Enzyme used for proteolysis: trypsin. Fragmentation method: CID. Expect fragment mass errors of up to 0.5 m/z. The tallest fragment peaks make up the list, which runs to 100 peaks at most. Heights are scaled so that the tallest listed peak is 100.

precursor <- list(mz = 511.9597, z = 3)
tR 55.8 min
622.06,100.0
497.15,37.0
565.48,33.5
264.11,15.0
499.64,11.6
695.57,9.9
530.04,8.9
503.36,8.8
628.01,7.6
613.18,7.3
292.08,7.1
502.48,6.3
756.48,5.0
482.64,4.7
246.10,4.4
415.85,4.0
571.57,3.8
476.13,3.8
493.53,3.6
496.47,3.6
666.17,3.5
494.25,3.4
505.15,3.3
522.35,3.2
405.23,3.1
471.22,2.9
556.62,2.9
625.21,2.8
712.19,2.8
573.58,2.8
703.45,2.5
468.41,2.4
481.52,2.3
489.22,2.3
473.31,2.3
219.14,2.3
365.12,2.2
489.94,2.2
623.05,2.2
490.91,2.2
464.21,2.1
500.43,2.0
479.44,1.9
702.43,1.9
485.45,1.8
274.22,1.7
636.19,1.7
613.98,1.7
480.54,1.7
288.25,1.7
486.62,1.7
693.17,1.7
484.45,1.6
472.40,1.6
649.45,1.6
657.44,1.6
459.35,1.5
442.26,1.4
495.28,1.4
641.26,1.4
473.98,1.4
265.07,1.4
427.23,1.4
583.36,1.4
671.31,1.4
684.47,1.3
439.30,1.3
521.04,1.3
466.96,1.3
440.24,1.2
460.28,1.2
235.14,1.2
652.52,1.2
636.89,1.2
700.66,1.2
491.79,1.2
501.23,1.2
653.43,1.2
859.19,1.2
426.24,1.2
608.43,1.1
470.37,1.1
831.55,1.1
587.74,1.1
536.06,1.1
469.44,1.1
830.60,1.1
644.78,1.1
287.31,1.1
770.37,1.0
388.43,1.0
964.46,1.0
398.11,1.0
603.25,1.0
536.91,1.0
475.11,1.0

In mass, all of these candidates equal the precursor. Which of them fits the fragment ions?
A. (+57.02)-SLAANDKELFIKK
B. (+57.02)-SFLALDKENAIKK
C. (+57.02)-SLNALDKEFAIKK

Choice B ((+57.02)-SFLALDKENAIKK).

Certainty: 85%
Peak identities: a2 (264.11), b2 (292.08), b3 (405.23), y7++ (415.85), y8++ (473.31), b4 (476.13), y9++ (530.04), y10++ (565.48), y11++ (622.06), y12++ (695.57)